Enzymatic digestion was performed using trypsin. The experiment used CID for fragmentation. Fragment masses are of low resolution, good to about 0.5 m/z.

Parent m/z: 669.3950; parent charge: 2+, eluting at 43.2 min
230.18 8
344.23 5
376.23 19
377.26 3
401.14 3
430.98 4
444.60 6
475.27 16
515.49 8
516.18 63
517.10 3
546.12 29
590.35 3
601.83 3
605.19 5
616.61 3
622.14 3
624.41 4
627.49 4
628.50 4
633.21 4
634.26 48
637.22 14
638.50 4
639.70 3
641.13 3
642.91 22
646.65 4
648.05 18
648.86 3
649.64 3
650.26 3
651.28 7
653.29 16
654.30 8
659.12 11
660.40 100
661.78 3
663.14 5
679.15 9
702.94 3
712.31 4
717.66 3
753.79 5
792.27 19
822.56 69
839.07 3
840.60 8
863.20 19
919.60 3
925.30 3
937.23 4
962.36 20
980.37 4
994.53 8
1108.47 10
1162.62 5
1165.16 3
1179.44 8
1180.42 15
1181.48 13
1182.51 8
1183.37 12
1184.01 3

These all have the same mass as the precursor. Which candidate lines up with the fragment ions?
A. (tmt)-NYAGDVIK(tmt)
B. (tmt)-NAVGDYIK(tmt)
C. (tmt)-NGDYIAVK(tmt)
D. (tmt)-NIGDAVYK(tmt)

Answer: C
Series b and y, matched ions: 4 for A, 4 for B, 14 for C and 5 for D.

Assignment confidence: secure, 99%
Assignments: b1 at 344.23; y1 at 376.23; y1 isotope at 377.26; b2 at 401.14; y2 at 475.27; b3 at 516.18; b3 isotope at 517.10; y3 at 546.12; a4 at 651.28; y4 at 659.12; precursor-H2O 2+ at 660.40; b4 at 679.15; b5 at 792.27; y5 at 822.56; b6 at 863.20; b7 at 962.36; y7 at 994.53